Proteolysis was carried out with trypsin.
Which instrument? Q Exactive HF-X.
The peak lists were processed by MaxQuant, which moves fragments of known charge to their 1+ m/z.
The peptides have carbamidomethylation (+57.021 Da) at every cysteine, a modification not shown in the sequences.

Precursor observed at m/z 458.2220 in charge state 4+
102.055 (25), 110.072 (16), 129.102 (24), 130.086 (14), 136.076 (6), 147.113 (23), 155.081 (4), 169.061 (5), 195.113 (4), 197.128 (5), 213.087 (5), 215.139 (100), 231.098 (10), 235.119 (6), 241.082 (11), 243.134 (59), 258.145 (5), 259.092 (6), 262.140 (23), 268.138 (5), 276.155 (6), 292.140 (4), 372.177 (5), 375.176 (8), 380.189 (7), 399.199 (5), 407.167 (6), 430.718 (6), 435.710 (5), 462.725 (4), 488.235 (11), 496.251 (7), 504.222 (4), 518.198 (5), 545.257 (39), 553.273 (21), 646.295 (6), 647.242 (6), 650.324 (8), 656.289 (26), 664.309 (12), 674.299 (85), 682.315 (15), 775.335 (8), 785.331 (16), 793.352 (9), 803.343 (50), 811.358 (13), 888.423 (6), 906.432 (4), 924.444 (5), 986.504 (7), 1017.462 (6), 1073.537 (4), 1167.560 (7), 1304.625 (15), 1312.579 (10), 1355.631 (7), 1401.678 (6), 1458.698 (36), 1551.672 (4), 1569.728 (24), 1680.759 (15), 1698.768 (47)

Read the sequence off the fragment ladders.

Precursor at m/z 458.2220 and 4+, hence neutral mass 1828.859 Da.

Series: y; read from: C-terminus; start: water plus a proton (19.018):
y1 147.113: +128.095 = K
y2 262.140: +115.027 = D
y3 399.199: +137.059 = H
y4 496.251: +97.052 = P
y5 553.273: +57.022 = G
y6 682.315: +129.042 = E
y7 811.358: +129.043 = E
y8 924.444: +113.086 = L/I
y10 1167.560: +243.116 = perhaps D + K, or G + W, or R + S (order unknown)
y11 1304.625: +137.065 = H
y12 1401.678: +97.053 = P
y13 1458.698: +57.020 = G
Between the last y ion and the whole peptide (MH+): 371.17 = a gap, not read here

The b ions, taken from the N-terminus, build up from a proton (1.007):
b2 243.134: +242.127 = perhaps E + L/I, or K + N (order unknown)
b3 372.177: +129.043 = E
b(n) 906.432: +534.255 = a gap, not read here

That gives <242.127>EGPH<243.116>LEEGPHDK; these steps do not settle the rest. L is written for L/I.

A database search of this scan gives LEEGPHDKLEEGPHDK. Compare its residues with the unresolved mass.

LE weighs 242.127, for the gap of 242.127.
DK weighs 243.122, for the gap of 243.116.
Calculated mass 1828.859 Da; observed 1828.859 Da.

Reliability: very strong
What each peak is: a2 at 215.139; b2 at 243.134; y15-H2O at 1698.768; y13 at 1458.698; imm E at 102.055; y1-H2O at 129.102; y14-H2O at 1569.728; y1 at 147.113; y2 at 262.140; y5 at 553.273; imm H at 110.072; y11 at 1304.625; y6 at 682.315; y1-NH3 at 130.086; y7 at 811.358; y6-H2O at 664.309; int. EE-H2O at 241.082; int. EE-CO at 231.098; y7-H2O at 793.352; y10 at 1167.560; y4 at 496.251; int. EE at 259.092; int. GPHD at 407.167; y12 at 1401.678; int. PH at 235.119; b8-H2O at 888.423; y5-H2O++ at 268.138; b3 at 372.177; y8 at 924.444; y3 at 399.199; int. GP at 155.081; int. GPH at 292.140; b8 at 906.432; y8++ at 462.725